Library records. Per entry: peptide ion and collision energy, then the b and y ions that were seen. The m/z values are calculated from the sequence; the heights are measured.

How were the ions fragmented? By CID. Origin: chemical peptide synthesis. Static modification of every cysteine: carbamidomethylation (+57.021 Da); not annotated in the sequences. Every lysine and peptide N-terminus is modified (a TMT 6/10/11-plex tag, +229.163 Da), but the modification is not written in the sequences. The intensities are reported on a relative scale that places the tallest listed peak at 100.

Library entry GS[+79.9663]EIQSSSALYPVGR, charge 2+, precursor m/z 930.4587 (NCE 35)
287.192	5	b_1
331.209	2	y_3
428.262	100	y_4
454.190	9	b_2
475.259	5	y_9^2
582.804	5	y_11^2
583.233	11	b_3
591.325	70	y_5
639.346	6	y_12^2
696.317	30	b_4
704.409	29	y_6
775.446	28	y_7
787.367	12	y_14^2
824.375	53	b_5
862.478	48	y_8
911.407	12	b_6
949.510	31	y_9
998.439	9	b_7
1036.542	76	y_10
1085.471	5	b_8
1156.508	8	b_9
1164.601	48	y_11
1269.593	46	b_10
1277.685	41	y_12
1406.727	40	y_13
1432.656	73	b_11
1529.709	1	b_12
1573.726	3	y_14
1628.777	7	b_13
1685.798	6	b_14

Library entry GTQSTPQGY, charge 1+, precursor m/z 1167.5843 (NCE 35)
388.239	4	b_2
464.214	5	y_4
516.298	22	b_3
565.262	1	y_5
603.330	30	b_4
704.378	100	b_5
801.430	1	b_6
881.400	1	y_8
929.489	31	b_7
986.510	23	b_8

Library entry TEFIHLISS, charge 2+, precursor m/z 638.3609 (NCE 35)
429.240	61	b_5^2
485.782	100	b_6^2
542.324	34	b_7^2
556.309	3	y_5
585.840	16	b_8^2
607.329	3	b_3
720.413	10	b_4
857.472	6	b_5
970.556	3	b_6

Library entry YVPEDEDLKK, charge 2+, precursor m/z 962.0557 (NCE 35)
376.276	6	y_1
393.234	37	b_1
492.302	52	b_2
545.847	12	y_5^2
603.361	6	y_6^2
716.408	36	y_8^2
718.397	8	b_4
733.534	10	y_2
765.943	20	y_9^2
774.422	9	b_9^2
833.424	49	b_5
846.618	70	y_3
1077.494	50	b_7
1090.687	47	y_5
1190.578	3	b_8
1205.714	11	y_6
1334.757	2	y_7
1431.810	100	y_8
1530.878	11	y_9
1547.836	6	b_9